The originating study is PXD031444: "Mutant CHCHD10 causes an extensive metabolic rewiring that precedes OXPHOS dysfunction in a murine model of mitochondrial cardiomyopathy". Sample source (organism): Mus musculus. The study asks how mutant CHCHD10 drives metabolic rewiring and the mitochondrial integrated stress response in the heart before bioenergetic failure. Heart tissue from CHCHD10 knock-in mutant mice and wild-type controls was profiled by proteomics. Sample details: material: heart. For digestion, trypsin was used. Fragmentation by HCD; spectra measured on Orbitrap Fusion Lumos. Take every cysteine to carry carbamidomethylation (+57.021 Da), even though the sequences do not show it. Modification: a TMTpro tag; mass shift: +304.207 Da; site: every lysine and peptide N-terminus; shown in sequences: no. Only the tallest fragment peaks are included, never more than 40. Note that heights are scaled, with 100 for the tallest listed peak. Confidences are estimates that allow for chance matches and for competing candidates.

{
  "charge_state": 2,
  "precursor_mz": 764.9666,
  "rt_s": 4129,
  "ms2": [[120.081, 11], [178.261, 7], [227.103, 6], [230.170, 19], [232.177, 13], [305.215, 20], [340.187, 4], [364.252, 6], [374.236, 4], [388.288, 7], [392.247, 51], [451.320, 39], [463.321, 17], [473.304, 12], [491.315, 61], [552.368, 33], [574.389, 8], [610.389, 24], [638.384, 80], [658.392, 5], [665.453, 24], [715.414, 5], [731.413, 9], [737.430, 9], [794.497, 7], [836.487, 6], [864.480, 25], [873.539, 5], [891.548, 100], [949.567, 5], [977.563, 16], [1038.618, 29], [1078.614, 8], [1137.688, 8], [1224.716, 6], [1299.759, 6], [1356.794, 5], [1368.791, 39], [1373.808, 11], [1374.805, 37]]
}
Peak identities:
ion	m/z
y1 +K	451.32
y2 +T	552.37
y3 +L	665.45
y4 +E	794.50
y5 +P	891.55
y6 +F	1038.62
y7 +V	1137.69
b1 +S	392.25
b2 +V	491.32
b3 +F	638.38
b5 +PE	864.48
b6 +L	977.56
b7 +T	1078.61
y5-H2O	873.54
b2-H2O	473.30
a1	364.25
a2	463.32
a3	610.39
a5	836.49
a6	949.57
int(PE)	227.10
int(PEL)	340.19
imm(F)	120.08
cleaved tag	305.22
Call: SVFPELTK (high, 99%)
Modified residues: only the fixed ones | Formula: C59[13C]14H119N11[15N]4O19 | Error: +1.9 ppm | Matched intensity: 76% | Bond coverage: 7 of 7 | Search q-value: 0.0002 | Protein match: Titin (Ttn, A2ASS6) | Position in protein: 34272-34279 | Measured neutral mass: 1527.919 Da | Residues the ladder does not order: none